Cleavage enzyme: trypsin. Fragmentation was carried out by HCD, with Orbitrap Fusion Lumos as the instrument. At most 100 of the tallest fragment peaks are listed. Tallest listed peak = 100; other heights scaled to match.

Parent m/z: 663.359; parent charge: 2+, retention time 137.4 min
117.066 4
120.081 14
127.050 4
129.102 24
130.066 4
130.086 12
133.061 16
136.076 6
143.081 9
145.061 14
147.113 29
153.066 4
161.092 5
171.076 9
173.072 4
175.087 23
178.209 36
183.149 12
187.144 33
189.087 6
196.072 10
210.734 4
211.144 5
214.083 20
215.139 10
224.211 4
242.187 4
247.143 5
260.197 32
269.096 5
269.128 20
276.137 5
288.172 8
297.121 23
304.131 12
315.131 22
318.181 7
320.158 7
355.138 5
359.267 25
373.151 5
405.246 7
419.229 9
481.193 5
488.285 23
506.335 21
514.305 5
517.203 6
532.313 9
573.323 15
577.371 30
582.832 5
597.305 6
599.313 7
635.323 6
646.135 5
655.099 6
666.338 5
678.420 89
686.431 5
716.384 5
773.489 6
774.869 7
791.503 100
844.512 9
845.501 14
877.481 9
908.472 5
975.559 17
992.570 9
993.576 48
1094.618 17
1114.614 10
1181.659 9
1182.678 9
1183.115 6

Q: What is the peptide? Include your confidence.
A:
1. GSSTW(ox)LTAFVLK, 0.90

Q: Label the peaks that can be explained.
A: 117.07: a2+ | 120.08: immonium F | 127.05: b2-H2O+ | 129.10: y1-H2O+ | 130.09: y1-NH3+ | 145.06: b2+ | 147.11: y1+ | 161.09: ST-CO internal | 171.08: ST-H2O internal | 187.14: LT-CO internal | 189.09: ST internal | 214.08: b3-H2O+ | 215.14: LT internal | 242.19: y2-H2O+ | 247.14: FV internal | 260.20: y2+ | 276.14: TW(ox)-CO internal | 304.13: TW(ox) internal | 315.13: b4-H2O+ | 318.18: AFV internal | 320.16: TAF internal | 359.27: y3+ | 419.23: TAFV internal | 488.29: y8-H2O++ | 506.34: y4+ | 517.20: b5-H2O+ | 577.37: y5+ | 678.42: y6+ | 773.49: y7-H2O+ | 791.50: y7+ | 975.56: y8-H2O+ | 993.58: y8+ | 1094.62: y9+ | 1181.66: y10+

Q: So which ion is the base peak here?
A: The peak at m/z 791.503 is y7+: the last 7 residues (LTAFVLK), charge 1+.

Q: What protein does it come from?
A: Complement C4-B preproprotein (C4B, H9YW54), residues 1073 to 1084 (not unique: other genes encoding it, 2).

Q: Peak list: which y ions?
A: y1, y2, y3, y4, y5, y6, y7, y8, y9 and y10.